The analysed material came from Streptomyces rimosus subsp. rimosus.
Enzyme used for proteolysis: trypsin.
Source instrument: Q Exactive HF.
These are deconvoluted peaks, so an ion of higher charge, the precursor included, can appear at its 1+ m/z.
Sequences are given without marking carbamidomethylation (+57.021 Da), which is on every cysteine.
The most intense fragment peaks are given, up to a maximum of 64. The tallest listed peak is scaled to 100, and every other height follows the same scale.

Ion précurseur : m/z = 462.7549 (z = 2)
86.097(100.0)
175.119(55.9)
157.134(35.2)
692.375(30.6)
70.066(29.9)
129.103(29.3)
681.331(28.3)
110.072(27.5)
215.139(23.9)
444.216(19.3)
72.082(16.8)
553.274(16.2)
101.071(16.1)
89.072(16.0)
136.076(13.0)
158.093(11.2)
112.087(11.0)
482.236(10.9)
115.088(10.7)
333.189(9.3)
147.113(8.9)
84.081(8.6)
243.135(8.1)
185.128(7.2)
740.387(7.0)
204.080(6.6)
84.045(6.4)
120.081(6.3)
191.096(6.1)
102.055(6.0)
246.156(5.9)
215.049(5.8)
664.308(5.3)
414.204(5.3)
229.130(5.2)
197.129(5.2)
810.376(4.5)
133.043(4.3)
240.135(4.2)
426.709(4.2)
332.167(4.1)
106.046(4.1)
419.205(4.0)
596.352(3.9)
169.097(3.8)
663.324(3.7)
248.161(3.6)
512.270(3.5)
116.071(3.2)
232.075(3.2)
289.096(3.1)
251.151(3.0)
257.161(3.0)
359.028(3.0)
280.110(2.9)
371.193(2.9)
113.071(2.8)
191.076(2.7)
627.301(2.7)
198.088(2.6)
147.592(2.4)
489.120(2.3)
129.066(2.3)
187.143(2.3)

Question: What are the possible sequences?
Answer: AILDTYTK, 98%

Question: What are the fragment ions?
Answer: 147.113 [y1], 248.161 [y2], 512.270 [y4], 627.301 [y5], 740.387 [y6], 185.128 [b2], 129.103 [y1-H2O], 157.134 [a2], 84.081 [imm K-NH3], 86.097 [imm L/I], 136.076 [imm Y]

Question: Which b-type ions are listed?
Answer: b2.

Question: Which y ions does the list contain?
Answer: y1, y2, y4, y5 and y6.

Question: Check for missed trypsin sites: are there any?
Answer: Zero.